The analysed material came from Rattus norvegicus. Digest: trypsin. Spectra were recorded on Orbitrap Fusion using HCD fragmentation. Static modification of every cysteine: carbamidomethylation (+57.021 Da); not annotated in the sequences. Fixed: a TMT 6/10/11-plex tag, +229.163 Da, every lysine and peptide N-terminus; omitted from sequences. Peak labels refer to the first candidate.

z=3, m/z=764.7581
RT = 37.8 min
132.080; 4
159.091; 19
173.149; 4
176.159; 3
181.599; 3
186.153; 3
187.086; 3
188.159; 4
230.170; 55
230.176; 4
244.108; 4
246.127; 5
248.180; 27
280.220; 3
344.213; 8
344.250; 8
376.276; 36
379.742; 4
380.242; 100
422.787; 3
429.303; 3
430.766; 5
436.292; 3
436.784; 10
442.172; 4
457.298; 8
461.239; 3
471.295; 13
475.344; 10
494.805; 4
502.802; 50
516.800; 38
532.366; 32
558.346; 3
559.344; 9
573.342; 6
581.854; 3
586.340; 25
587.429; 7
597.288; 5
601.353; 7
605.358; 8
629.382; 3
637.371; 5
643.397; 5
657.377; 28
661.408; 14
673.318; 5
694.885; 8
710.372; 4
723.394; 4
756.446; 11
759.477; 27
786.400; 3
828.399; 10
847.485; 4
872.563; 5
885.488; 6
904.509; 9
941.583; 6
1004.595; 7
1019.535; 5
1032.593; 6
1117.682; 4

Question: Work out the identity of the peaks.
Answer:
ion	m/z
immonium W	159.091
whole tag	230.170
internal GW	244.108
y1	376.276
b3²⁺	380.242
b4²⁺	436.784
y2	475.344
b5²⁺	516.800
y3	532.366
b6²⁺	573.342
b1	587.429
b7²⁺	637.371
y4-H2O	643.397
y4	661.408
b8²⁺	694.885
b9²⁺	723.394
b3	759.477
y5	847.485
b4	872.563
y6	904.509
a5	1004.595
y7	1019.535
b5	1032.593

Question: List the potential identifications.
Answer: KGDICIQDGWEGVK
Match probability: 99%
Other contenders: none